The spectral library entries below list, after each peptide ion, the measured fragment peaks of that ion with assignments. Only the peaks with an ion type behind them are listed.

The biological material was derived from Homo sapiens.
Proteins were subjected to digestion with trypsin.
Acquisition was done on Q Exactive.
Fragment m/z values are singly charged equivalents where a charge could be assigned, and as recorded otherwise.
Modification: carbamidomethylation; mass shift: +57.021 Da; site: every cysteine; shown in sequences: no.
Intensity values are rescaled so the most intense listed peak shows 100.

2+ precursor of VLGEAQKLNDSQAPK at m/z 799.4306
244.164:3 = y2
315.201:1 = y3
530.291:3 = y5
598.317:2 = b6
759.362:3 = y7
839.497:2 = b8
872.445:3 = y8
1000.539:1 = y9
1199.639:3 = y11
1337.674:1 = b13-NH3
1385.698:8 = y13
1498.783:4 = y14
1597.852:100 = precursor
Confidence: 99%